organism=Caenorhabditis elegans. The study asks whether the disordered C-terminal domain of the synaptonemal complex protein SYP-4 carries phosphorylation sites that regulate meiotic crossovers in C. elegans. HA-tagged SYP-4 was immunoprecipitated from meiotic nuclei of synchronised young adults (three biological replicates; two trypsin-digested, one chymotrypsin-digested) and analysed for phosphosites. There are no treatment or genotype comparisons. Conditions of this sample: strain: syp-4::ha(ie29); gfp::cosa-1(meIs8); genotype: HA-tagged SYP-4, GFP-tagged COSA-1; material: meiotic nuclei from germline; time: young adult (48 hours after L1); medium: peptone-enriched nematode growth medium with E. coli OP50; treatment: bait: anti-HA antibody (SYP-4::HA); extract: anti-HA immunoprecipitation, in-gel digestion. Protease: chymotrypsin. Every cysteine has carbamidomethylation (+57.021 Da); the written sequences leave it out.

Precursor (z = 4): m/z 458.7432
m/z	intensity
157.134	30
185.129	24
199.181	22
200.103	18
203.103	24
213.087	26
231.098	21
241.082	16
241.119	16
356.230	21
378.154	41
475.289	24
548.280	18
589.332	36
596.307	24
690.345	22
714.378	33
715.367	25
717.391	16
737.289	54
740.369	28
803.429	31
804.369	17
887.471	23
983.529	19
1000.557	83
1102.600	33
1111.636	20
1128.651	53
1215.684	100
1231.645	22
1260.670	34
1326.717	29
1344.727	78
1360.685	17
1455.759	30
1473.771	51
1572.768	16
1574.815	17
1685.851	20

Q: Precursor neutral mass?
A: Using (m/z − 1.00728) × 4, the mass is 1830.944 Da.

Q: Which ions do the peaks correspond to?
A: 1000.56: y8, 1128.65: y9, 1215.68: y10, 1344.73: y11, 1473.77: y12, 1574.82: y13, 983.53: y8-NH3, 1111.64: y9-NH3, 1326.72: y11-H2O, 1455.76: y12-H2O, 1685.85: y14-H2O, 241.12: b2-NH3, 203.10: int ET-CO, 213.09: int ET-H2O, 231.10: int ET

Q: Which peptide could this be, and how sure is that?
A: KETEESKARVEREQL, probability 0.99

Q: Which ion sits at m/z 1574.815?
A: m/z 1574.815 represents y13, namely the last 13 residues (TEESKARVEREQL), charge 1+.

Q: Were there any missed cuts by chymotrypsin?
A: No missed sites.

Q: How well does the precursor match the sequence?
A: Error in ppm: +0.1 (calculated m/z 458.7432).

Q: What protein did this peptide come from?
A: ATP synthase F(0) complex subunit B2, mitochondrial (asb-2, Q19126), residues 255 to 269.